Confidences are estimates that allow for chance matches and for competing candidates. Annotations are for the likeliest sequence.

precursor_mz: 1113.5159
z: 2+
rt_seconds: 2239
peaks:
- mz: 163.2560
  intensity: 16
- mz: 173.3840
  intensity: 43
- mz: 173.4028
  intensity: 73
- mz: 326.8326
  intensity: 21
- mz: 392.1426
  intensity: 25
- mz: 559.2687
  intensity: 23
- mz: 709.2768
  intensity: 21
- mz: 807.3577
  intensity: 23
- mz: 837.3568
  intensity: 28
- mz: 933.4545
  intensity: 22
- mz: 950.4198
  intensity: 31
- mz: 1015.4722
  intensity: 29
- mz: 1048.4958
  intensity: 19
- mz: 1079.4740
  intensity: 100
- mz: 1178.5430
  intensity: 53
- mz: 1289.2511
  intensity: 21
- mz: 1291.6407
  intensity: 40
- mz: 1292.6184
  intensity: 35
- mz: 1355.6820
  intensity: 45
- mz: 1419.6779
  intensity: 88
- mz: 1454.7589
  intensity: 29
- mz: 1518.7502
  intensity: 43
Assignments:
  392.1426 b3
  709.2768 y5
  807.3577 b7
  837.3568 y6
  950.4198 y7
  1015.4722 y8-CH4SO
  1048.4958 b9
  1079.4740 y8
  1178.5430 y9
  1291.6407 y10
  1355.6820 y11-CH4SO
  1419.6779 y11
  1454.7589 y12-CH4SO
  1518.7502 y12
Match: DFESTQVQLVELQEEM(ox)ER, 99%
PTMs: oxidation on M16
Backbone bonds with an ion: 9 of 17
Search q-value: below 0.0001
From protein: DNA topoisomerase (ATP-hydrolyzing) (gyrA, A0A0D8FTI6)
Protein positions: 7-24
Taxon: Ferrimicrobium acidiphilum
Peptide ends: one end was not made by the enzyme
Order taken from the database: D1-E3, S4-Q6, E14-R18

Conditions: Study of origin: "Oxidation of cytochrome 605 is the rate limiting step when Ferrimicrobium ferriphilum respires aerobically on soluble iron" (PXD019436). Source species: Ferrimicrobium acidiphilum DSM 19497. The sample was digested using trypsin. Fragment spectra were generated by HCD and measured on Orbitrap Fusion.